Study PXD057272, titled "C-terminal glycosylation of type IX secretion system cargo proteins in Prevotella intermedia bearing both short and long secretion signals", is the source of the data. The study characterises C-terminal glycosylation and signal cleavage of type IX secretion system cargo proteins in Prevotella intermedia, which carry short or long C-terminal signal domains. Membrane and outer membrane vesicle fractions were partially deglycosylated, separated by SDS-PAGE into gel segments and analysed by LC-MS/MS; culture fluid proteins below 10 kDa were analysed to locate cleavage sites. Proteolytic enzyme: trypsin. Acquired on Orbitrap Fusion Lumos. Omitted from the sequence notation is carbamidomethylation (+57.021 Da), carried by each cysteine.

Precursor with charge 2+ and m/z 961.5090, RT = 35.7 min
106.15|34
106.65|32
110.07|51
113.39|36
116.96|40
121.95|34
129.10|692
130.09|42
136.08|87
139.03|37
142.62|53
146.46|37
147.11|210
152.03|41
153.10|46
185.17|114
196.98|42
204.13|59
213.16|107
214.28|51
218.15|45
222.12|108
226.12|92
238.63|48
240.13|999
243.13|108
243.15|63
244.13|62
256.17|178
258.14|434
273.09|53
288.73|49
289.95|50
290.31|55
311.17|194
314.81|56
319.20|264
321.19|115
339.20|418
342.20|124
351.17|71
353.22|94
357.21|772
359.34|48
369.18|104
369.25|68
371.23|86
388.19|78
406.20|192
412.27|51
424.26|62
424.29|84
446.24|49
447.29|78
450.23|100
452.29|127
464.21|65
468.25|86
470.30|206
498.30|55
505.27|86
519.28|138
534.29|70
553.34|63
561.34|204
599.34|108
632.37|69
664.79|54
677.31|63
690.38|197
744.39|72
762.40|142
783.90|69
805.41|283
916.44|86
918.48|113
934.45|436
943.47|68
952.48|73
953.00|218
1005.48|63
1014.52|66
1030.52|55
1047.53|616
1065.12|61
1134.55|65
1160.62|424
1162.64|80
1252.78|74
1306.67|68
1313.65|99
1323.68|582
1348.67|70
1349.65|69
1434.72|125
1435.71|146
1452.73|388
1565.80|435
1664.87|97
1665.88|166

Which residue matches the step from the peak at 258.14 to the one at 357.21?
The gap is 99.07, which matches valine (V), residue mass 99.07.

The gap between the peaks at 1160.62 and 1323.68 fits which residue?
The observed gap, 163.06, agrees with the residue mass of tyrosine (Y), 163.06.

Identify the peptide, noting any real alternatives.
EKVIEYLLEDENKTAK (secure)

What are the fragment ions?
y1: 147.11
y2: 218.15
y3: 319.20
y4: 447.29
y5: 561.34
y6: 690.38
y7: 805.41
y8: 934.45
y9: 1047.53
y10: 1160.62
y11: 1323.68
y12: 1452.73
y13: 1565.80
y14: 1664.87
b2: 258.14
b3: 357.21
b4: 470.30
b5: 599.34
b6: 762.40
y1-H2O: 129.10
y1-NH3: 130.09
y8-H2O: 916.44
y12-H2O: 1434.72
y12-NH3: 1435.71
b2-H2O: 240.13
b3-H2O: 339.20
b4-H2O: 452.29
b6-H2O: 744.39
p-NH3 2+: 953.00
internal VI-CO: 185.17
internal VI: 213.16
internal IE: 243.13
internal NK: 243.15
internal VIE: 342.20
internal IEY-H2O: 388.19
internal IEY: 406.20
internal VIEY: 505.27
internal IEYL: 519.28
imm. Y: 136.08
y14 iso1: 1665.88

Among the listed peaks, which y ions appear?
y1, y2, y3, y4, y5, y6, y7, y8, y9, y10, y11, y12, y13 and y14.

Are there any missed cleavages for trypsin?
2, on the C-terminal side of K2 and K13.

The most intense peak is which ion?
The ion b2-H2O gives the peak at m/z 240.13; it corresponds to the first 2 residues (EK), charge 1+ after loss of water.